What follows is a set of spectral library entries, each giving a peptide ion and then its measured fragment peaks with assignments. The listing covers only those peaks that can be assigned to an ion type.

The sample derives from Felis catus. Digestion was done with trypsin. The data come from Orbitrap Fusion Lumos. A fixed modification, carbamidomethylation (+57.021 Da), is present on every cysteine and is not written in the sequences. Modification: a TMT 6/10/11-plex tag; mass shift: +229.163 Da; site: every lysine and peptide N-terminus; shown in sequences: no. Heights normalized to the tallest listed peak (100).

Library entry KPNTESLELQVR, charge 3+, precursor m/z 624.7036
175.119	28	y1
230.170	91	intact tag
294.218	25	b1++
341.217	38	int. LQV
514.808	22	b5++
558.327	30	b6++
618.698	24	p-H2O+++
619.030	31	p-NH3+++
679.389	100	b8++
799.966	21	b10++
844.489	48	y7
973.530	24	y8
1074.576	30	y9
1285.667	100	y11
Conf.: 99%

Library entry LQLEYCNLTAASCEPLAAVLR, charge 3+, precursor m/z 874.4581
133.043	11	imm(C(cam))
136.075	19	imm(Y)
175.118	11	y1
230.170	8	intact tag
275.080	9	int. CN
282.181	5	int. PLA
288.203	5	y2
343.254	7	b1
353.217	7	int. PLAA
387.271	5	y3
438.143	5	int. YCN
458.308	9	y4
471.312	21	b2
529.345	9	y5
556.402	4	a3
584.396	26	b3
642.428	5	y6
685.443	7	a4
713.438	100	b4
739.481	77	y7
848.502	5	a5
858.492	5	b5-H2O
868.523	22	y8
876.501	63	b5
1008.539	8	a6
1028.553	36	y9
1036.531	34	b6
1115.585	61	y10
1122.581	6	a7
1150.574	53	b7
1186.623	52	y11
1257.658	40	y12
1263.654	14	b8
1358.706	32	y13
1364.697	5	b9
Conf.: 99%

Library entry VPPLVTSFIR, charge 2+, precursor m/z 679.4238
120.080	13	imm(F)
158.092	3	y1-NH3
175.118	19	y1
230.169	100	intact tag
271.176	4	y2-NH3
301.243	73	a1
308.196	9	int. PPL
310.213	5	int. PLV
329.238	77	b1
407.265	8	int. PPLV
515.308	6	y9++
623.352	7	y5
636.426	8	b4
722.416	7	y6
835.497	5	y7
932.557	8	y8
1012.591	12	y9-NH3
1029.607	53	y9
Conf.: 99%

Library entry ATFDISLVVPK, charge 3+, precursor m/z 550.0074
120.080	3	imm(F)
173.128	2	int. IS-CO
183.112	3	int. IS-H2O
201.123	2	int. IS
230.169	12	intact tag
237.167	14	y2++
301.208	2	b1
376.275	21	y1
402.254	2	b2
473.327	100	y2
572.396	13	y3
664.349	34	b4
671.464	6	y4
777.432	13	b5
846.454	51	b6-H2O
864.464	36	b6
959.538	11	b7-H2O
977.548	20	b7
1076.617	7	b8
Conf.: 99%